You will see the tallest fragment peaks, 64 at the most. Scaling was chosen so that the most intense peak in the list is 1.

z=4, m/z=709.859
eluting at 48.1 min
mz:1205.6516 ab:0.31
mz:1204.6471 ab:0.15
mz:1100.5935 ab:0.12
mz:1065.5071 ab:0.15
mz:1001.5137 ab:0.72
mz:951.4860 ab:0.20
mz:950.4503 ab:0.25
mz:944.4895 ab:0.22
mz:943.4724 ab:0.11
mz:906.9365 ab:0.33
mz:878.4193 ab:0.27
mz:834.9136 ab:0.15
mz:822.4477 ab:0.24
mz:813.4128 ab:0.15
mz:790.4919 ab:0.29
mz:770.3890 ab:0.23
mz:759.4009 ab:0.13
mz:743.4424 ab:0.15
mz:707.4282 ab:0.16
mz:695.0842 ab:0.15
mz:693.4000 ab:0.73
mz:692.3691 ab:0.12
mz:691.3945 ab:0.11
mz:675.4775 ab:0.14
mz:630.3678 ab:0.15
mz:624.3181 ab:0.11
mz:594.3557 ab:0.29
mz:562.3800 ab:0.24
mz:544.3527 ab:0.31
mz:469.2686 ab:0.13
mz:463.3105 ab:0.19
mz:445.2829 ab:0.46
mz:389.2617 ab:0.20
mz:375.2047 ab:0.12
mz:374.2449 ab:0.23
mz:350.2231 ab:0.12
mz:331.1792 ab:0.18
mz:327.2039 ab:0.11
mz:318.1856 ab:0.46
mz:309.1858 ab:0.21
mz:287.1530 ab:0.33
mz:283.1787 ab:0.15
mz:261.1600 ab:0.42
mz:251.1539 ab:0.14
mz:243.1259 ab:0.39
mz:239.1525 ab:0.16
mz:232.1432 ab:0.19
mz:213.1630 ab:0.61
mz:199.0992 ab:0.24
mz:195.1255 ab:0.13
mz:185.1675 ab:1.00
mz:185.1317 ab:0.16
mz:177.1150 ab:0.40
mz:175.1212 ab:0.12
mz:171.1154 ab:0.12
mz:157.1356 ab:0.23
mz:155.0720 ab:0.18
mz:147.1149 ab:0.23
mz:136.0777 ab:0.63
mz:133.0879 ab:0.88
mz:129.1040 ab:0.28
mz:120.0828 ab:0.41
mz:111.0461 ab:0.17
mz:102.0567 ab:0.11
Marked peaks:
  102.0567 imm E
  129.1040 y1-18
  136.0777 imm Y
  147.1149 y1
  185.1675 a2
  213.1630 b2
  261.1600 y2
  350.2231 internal LHV
  374.2449 y3
  445.2829 y4
  463.3105 b4
  469.2686 b8(2+)
  544.3527 y5
  562.3800 b5
  770.3890 y13(2+)
  790.4919 b7
  813.4128 b15(2+)
  822.4477 y7
  834.9136 y14(2+)
  878.4193 y15(2+)
  906.9365 y16(2+)
  943.4724 b17(2+)
  950.4503 y17(2+)
  951.4860 y8
  1065.5071 b19(2+)
Sequence: VILHVIDM[Oxidation]SGSEGRDPYEDYVAINK - 0.99
Calculated monoisotopic mass: 2835.3749 Da
Explained intensity: 44%
Source protein: GTPase Obg (obgE, A0A2R7ZZN9)
Organism: Carnobacterium divergens
Measured neutral mass: 2835.407 Da

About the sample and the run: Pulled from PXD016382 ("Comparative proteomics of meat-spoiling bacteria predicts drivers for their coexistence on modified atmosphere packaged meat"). Experimental condition: material: bacterial cells; medium: meat simulation medium; time: exponential growth phase. Protease used: trypsin. Instrument = Q Exactive HF-X; fragmentation = HCD.